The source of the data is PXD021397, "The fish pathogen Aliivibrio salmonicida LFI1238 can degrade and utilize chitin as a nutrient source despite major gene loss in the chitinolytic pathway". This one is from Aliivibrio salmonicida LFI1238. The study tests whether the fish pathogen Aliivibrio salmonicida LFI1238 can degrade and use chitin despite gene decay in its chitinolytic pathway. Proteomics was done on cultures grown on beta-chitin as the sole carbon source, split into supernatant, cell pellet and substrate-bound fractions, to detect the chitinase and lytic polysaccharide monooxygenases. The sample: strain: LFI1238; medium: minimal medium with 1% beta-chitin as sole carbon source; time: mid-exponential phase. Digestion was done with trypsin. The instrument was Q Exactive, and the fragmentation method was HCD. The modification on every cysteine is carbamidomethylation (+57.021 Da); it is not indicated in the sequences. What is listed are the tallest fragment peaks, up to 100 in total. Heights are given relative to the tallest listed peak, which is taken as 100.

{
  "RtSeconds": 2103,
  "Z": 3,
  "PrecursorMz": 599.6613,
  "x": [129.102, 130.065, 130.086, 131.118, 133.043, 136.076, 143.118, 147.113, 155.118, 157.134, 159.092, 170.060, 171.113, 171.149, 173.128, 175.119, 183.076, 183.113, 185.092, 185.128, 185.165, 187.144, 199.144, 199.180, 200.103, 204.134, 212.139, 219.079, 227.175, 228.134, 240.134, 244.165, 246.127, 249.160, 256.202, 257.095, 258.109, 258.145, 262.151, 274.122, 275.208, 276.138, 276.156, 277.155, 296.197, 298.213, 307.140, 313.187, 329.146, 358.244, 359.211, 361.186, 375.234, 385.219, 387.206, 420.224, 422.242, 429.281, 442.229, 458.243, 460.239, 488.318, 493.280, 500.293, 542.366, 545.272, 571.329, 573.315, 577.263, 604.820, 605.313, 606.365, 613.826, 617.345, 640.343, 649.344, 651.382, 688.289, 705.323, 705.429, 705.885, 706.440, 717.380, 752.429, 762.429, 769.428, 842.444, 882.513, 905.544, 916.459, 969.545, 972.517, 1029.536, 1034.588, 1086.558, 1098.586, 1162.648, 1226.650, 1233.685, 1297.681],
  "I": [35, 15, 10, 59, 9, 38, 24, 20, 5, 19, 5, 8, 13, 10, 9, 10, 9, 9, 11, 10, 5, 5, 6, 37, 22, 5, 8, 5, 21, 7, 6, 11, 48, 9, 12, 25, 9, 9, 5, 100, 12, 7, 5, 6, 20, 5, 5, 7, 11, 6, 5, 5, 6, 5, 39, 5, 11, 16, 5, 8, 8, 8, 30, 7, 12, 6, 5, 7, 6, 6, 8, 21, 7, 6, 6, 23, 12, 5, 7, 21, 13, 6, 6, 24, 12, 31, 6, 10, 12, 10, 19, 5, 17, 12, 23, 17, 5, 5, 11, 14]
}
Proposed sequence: LCLIAQESLYIAM[+15.9949]KK
Reliability: 99%
Lower-ranked matches: n/a
Calculated monoisotopic mass: 1795.9576 Da
Error: +2.5 ppm
Matched intensity: 53%
Bonds covered: 14 of 14
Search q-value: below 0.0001
Protein's organism: Aliivibrio salmonicida
Observed mass: 1795.962 Da
Residues whose order the peaks leave open: none
Peak labels: y1-H2O = 129.102, y1-NH3 = 130.086, C(cam) immonium = 133.043, Y immonium = 136.076, y1 = 147.113, a2 = 246.127, b2 = 274.122, y2 = 275.208, internal LIA = 298.213, internal IAQ = 313.187, internal AQE = 329.146, y3-CH4SO = 358.244, a3 = 359.211, y6 2+ = 385.219, b3 = 387.206, y3 = 422.242, y4-CH4SO = 429.281, internal IAQE = 442.229, internal CLIA = 458.243, y4 = 493.280, b4 = 500.293, y5-CH4SO = 542.366, b5 = 571.329, y10-H2O 2+ = 604.820, y10-NH3 2+ = 605.313, y5 = 606.365, y10 2+ = 613.826, y11-CH4SO 2+ = 617.345, y11-H2O 2+ = 640.343, y11 2+ = 649.344, y6-CH4SO = 705.429, y12 2+ = 705.885, y13 2+ = 762.429, y6 = 769.428, y14 2+ = 842.444, y7 = 882.513, y8-CH4SO = 905.544, y8 = 969.545, y9-CH4SO = 1034.588, y9 = 1098.586, y10-CH4SO = 1162.648, y10 = 1226.650, y11-CH4SO = 1233.685, y11 = 1297.681
Likely also present: LGGGYTYLLSR, 2+, precursor 600.32. Ions: b2 = 171.113, y1 = 175.119, b3 = 228.134, y2 = 262.151, y3 = 375.234, y4 = 488.318, y5 = 651.382, y6 = 752.429, y8 = 972.517, y9 = 1029.536, y10 = 1086.558